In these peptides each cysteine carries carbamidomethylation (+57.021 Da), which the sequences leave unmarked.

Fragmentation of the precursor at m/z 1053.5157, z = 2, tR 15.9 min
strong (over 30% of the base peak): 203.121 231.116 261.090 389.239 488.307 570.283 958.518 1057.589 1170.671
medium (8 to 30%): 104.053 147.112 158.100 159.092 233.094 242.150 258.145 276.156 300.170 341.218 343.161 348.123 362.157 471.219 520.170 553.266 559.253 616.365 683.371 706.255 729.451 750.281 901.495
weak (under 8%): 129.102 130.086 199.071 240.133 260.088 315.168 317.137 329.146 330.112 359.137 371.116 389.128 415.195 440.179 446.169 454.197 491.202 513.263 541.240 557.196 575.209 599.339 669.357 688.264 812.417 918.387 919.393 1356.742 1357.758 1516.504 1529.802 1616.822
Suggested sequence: MVMESGDWLVGGDLQVLEK
Probability: 0.99
Modifications: none | Calculated mass: 2105.0173 Da | Explained intensity: 74% | Measured neutral mass: 2105.017 Da | Stretches of unproven order: M1-V2, S5-D7, G12-D13
Ion assignments: 104.053 is imm(M) | 129.102 is y1-H2O | 130.086 is y1-NH3 | 147.112 is y1 | 159.092 is imm(W) | 203.121 is a2 | 231.116 is b2 | 233.094 is int. ME-CO | 242.150 is int. LQ | 258.145 is y2-H2O | 260.088 is int. SGD | 261.090 is int. ME | 276.156 is y2 | 300.170 is int. WL | 329.146 is int. VGGD | 330.112 is int. MES-H2O | 341.218 is int. LQV | 343.161 is int. GGDL | 348.123 is int. MES | 359.137 is int. GDW | 362.157 is b3 | 389.128 is int. ESGD | 389.239 is y3 | 415.195 is int. DWL | 446.169 is int. SGDW | 488.307 is y4 | 491.202 is b4 | 599.339 is y5-NH3 | 616.365 is y5 | 729.451 is y6 | 750.281 is b7 | 901.495 is y8 | 958.518 is y9 | 1057.589 is y10 | 1170.671 is y11 | 1356.742 is y12

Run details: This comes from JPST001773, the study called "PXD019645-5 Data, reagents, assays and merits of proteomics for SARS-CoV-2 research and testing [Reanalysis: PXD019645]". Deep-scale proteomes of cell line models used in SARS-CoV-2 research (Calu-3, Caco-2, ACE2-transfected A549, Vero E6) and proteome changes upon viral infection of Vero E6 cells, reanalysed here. Protease: trypsin. What were the spectra measured on? Orbitrap Fusion Lumos.